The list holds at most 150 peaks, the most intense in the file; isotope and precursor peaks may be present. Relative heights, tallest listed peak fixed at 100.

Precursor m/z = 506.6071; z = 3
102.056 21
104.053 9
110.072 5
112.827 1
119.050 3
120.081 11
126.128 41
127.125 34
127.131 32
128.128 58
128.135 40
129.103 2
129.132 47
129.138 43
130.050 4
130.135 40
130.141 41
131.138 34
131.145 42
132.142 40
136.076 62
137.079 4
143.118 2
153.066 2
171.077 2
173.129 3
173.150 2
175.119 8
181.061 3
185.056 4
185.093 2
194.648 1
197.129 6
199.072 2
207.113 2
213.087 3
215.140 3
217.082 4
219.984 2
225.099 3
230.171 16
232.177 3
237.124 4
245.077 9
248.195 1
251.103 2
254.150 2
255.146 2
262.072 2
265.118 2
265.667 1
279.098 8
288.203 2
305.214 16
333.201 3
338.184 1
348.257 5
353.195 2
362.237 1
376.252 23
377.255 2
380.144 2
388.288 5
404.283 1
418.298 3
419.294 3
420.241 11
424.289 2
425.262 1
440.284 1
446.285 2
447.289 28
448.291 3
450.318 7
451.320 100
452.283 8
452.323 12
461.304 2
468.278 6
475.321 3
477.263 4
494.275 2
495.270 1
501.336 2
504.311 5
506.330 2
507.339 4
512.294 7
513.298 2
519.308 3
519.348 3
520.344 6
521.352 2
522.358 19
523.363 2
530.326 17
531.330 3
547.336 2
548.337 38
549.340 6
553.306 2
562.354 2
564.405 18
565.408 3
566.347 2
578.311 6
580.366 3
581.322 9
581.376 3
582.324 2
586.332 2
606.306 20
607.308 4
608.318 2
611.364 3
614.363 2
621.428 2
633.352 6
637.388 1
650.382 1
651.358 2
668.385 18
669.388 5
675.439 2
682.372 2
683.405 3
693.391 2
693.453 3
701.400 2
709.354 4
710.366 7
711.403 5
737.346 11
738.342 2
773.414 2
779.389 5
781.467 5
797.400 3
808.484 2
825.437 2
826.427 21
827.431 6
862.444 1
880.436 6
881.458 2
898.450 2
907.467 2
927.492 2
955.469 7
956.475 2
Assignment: [TMTpro]-N[Deamidated]GEMLGVSHLR
Probability: 0.99
PTMs: a TMTpro tag on the N-terminus and deamidation on N1; Calculated monoisotopic mass: 1516.7993 Da; Matched intensity: 49%; Bonds covered: 10 of 10; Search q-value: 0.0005; Observed mass: 1516.799 Da; Stretches of unproven order: none
Ion assignments: 175.119: y1 +R; 288.203: y2 +L; 425.262: y3 +H; 512.294: y4 +S; 611.364: y5 +V; 668.385: y6 +G; 781.467: y7 +L; 420.241: b1 +[TMTpro]-N[Deamidated]; 477.263: b2 +G; 606.306: b3 +E; 737.346: b4 +M; 495.270: y4-NH3; 651.358: y6-NH3; 578.311: a3; 709.354: a4; 102.056: imm. E; 104.053: imm. M; 110.072: imm. H; 305.214: tag ion; 126.128: reporter ion; 127.125: reporter ion; 127.131: reporter ion; 128.128: reporter ion; 128.135: reporter ion; 129.132: reporter ion; 129.138: reporter ion; 130.135: reporter ion; 130.141: reporter ion; 131.138: reporter ion; 131.145: reporter ion; 132.142: reporter ion; 513.298: y4 M+1; 607.308: b3 M+1; 669.388: y6 M+1

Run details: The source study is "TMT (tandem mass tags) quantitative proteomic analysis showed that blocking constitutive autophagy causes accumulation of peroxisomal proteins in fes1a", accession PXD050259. The biological source of the sample is Arabidopsis thaliana. Experimental condition: material: seedlings; medium: MS solid medium. The protein sample was treated with trypsin for digestion. Instrument used: Q Exactive HF. Fragmentation used: HCD.